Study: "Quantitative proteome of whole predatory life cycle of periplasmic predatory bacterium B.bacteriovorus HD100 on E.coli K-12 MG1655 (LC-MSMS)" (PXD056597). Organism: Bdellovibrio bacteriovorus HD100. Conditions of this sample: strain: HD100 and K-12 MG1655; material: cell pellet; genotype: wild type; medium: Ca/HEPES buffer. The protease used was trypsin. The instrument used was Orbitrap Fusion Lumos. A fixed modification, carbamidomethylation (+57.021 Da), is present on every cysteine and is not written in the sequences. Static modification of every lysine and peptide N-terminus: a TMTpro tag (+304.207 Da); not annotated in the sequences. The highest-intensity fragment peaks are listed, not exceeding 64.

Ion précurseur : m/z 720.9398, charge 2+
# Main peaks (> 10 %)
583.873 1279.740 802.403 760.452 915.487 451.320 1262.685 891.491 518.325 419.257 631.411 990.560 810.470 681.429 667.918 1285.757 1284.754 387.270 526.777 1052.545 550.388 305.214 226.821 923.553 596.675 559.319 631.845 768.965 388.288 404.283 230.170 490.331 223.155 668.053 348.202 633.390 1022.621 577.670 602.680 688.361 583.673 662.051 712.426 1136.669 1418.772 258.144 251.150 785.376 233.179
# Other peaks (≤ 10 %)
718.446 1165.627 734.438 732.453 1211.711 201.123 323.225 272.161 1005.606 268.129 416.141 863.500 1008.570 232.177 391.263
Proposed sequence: NVIEMVK
ID confidence: likely
Close rivals: NVLEMVK (unlikely)
Mass alone cannot separate the I and L versions.
Ion assignments (best match): 451.320 is y1, 550.388 is y2, 681.429 is y3, 810.470 is y4, 923.553 is y5, 1022.621 is y6, 419.257 is b1, 518.325 is b2, 631.411 is b3, 760.452 is b4, 891.491 is b5, 990.560 is b6, 391.263 is a1, 490.331 is a2, 732.453 is a4, 863.500 is a5, 712.426 is p-17^2+, 305.214 is tag ion